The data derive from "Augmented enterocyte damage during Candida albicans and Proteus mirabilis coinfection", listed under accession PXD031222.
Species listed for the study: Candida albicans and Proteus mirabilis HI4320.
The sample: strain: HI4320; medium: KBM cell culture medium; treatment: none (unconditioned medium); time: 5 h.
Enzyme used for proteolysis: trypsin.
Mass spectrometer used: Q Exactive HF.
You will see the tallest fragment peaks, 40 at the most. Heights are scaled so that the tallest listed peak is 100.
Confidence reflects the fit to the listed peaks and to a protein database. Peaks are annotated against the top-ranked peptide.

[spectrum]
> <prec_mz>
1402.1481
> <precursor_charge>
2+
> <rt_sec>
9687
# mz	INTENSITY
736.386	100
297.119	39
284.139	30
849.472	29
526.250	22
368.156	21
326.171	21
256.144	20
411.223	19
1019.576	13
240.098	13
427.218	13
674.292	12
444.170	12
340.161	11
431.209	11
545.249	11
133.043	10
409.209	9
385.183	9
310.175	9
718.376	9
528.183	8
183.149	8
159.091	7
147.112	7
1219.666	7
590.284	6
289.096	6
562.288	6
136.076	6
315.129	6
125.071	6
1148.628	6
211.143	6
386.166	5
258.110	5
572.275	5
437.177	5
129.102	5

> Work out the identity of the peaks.
147.112 is y(1), 310.175 is y(2), 411.223 is y(3), 526.250 is y(4), 736.386 is y(6), 849.472 is y(7), 1019.576 is y(9), 1148.628 is y(10), 258.110 is b(2), 315.129 is b(3), 386.166 is b(4), 129.102 is y(1)-18, 718.376 is y(6)-18, 240.098 is b(2)-18, 297.119 is b(3)-18, 368.156 is b(4)-18, 528.183 is b(5)-18, 183.149 is LP-28 internal, 211.143 is LP internal, 256.144 is PW-28 internal, 284.139 is PW internal, 289.096 is GAC[+57.0215] internal, 326.171 is PID internal, 427.218 is PIDT internal, 431.209 is PWF internal, 444.170 is C[+57.0215]PW internal, 545.249 is PWFN internal, 590.284 is PIDTY internal, 674.292 is PWFNE internal, 133.043 is immonium C(cam), 136.076 is immonium Y, 159.091 is immonium W

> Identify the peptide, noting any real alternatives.
EQGAC[+57.0215]PWFNETTYAEGILPIDTYK
Est. probability: 99%

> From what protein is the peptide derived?
Ribonucleoside-diphosphate reductase (nrdA, B4EZ31, Proteus mirabilis), residues 561 to 584.

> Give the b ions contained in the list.
b2, b3 and b4.

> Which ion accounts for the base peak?
Ion y(6) is the peak at m/z 736.386: the last 6 residues (PIDTYK), charge 1+.

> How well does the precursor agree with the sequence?
Calculated m/z 1402.1496 implies an error of -1.1 ppm.